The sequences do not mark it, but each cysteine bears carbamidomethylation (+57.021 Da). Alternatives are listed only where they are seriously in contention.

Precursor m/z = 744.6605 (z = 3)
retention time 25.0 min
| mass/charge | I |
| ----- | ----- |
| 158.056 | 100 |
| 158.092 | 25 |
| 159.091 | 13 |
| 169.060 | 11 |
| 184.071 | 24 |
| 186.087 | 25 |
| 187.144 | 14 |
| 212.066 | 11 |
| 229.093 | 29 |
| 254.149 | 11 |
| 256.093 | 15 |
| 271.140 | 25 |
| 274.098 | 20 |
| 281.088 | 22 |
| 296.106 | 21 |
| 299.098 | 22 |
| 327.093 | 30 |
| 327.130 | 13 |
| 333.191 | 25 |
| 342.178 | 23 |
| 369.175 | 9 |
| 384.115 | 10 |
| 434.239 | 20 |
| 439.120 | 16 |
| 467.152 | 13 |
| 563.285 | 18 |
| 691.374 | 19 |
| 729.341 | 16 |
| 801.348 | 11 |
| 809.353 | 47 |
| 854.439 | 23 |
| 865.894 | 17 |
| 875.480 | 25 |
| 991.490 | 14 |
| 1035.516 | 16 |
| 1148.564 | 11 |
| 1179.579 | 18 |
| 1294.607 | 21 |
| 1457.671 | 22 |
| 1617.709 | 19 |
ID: (carb)-NADGTICYDSTHYKETWK
P(correct): 99%
Molecular formula: C96H138N26O34S; Calculated mass: 2230.9589 Da; Precursor error: +0.3 ppm; Backbone bonds with an ion: 13 of 17
Identified fragments:
ion	m/z
b1	158.056
imm. W	159.091
b2-NH3	212.066
b2	229.093
b3-NH3	327.093
y2	333.191
b4-NH3	384.115
y3	434.239
y4	563.285
y5	691.374
y11++	729.341
y12++	809.353
y6	854.439
y13++	865.894
y7	991.490
y9	1179.579
y10	1294.607
y11	1457.671
y12	1617.709

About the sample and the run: Sample source (organism): Homo sapiens. Experimental condition: material: lung tissue; clinical group: lung squamous cell carcinoma tumor; method: label-free LC-MS/MS, Q Exactive, basic reversed-phase fractionation; fraction: bRPLC fraction 08. The sample was digested using trypsin. Fragmentation | HCD.